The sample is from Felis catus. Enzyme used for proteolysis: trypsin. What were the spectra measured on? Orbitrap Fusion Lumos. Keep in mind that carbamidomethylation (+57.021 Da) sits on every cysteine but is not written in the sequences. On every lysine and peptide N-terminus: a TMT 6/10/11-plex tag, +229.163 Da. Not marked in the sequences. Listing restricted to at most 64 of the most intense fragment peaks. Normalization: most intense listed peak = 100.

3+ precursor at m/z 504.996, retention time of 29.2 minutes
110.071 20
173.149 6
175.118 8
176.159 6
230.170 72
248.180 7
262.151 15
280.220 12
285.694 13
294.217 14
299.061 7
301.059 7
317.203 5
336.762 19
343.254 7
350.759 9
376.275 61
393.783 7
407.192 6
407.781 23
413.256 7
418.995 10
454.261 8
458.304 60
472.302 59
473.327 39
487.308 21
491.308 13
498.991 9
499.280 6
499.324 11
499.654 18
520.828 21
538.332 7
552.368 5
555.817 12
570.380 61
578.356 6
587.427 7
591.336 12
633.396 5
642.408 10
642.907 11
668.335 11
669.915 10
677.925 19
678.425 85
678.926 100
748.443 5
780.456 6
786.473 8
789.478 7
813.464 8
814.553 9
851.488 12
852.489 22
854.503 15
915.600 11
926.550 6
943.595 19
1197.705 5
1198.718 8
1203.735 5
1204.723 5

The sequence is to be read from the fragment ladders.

At charge 3+, a precursor m/z of 504.996 gives a neutral mass of 1511.966 Da.

y series, read from the C-terminus, starting from water plus a proton (19.018):
y1 376.275: +357.257 = K(+229.16)
y2 473.327: +97.052 = P
y3 570.380: +97.053 = P
y5 813.464: +243.084 = possibly D + Q, or E + N, or G + W (order not shown)
y6 926.550: +113.086 = L/I
How far from the last y ion to MH+? 586.42 = K(+229.16) with the terminal +229.16

Stepping through the b ions from the N-terminus, beginning from a proton (1.007):
b1 587.427: +586.420 = K(+229.16) with the terminal +229.16
b3 814.553: +227.126 = possibly A + R, or L/I + N, or Q + V (order not shown)
b4 943.595: +129.042 = E
Difference between MH+ less water and the last b ion: 551.37 = a stretch of undetermined residues

The complement of y 813.464 lies 114.04 from b 814.553: N

matched_peptide = KINEPPK; calculated_mass = 1511.964 Da. The ladders do not distinguish L from I.

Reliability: 99%
Peak annotations:
m/z 230.170: tag ion
m/z 285.694: y3++
m/z 294.217: b1++
m/z 350.759: b2++
m/z 376.275: y1
m/z 407.781: b3++
m/z 472.302: b4++
m/z 473.327: y2
m/z 498.991: precursor-H2O+++
m/z 499.324: precursor-H2O+++ isotope
m/z 520.828: b5++
m/z 552.368: y3-H2O
m/z 570.380: y3
m/z 587.427: b1
m/z 813.464: y5
m/z 814.553: b3
m/z 915.600: a4
m/z 926.550: y6
m/z 943.595: b4